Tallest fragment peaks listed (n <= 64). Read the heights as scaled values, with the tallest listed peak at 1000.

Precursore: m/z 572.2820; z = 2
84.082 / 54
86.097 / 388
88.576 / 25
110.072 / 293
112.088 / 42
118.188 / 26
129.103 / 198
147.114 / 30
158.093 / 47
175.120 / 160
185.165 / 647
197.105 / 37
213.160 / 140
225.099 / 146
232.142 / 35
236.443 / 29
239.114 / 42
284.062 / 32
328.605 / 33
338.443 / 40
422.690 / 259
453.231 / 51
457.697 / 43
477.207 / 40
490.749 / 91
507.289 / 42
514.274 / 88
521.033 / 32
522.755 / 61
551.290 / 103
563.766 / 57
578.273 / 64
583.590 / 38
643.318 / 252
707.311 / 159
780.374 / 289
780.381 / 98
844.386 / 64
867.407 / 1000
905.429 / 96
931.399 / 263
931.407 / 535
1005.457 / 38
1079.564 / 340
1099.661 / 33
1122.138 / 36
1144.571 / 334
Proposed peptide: VISHEQQM[+15.9949]R - confident, 99%
Molecular formula: C46H78N16O16S
Theoretical neutral mass: 1142.5502 Da
Error: -0.7 ppm
Intensity explained: 70%
Precursor neutral mass: 1142.549 Da
Assigned peaks: 86.10 (imm L/I); 110.07 (imm H); 112.09 (imm R-NH3); 158.09 (y(1)-NH3); 175.12 (y(1)); 185.17 (a(2)); 197.11 (internal SH-CO); 213.16 (b(2)); 225.10 (internal SH); 422.69 (y(6)++); 457.70 (y(7)-NH3++); 490.75 (y(8)-CH4SO++); 514.27 (y(4)-CH4SO); 522.76 (y(8)++); 563.77 (prec-NH3++); 578.27 (y(4)); 643.32 (y(5)-CH4SO); 707.31 (y(5)); 780.37 (y(6)-CH4SO); 844.39 (y(6)); 867.41 (y(7)-CH4SO); 931.41 (y(7))

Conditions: Sample origin: Enterobacter cloacae. Experimental condition: strain: ATCC 23355; material: cell lysate; extract: streptavidin enrichment of click-labelled proteins. The protease used was trypsin. MS instrument: Q Exactive Plus. Multiply charged fragments may be listed at their singly charged m/z, since the data were charge-deconvoluted.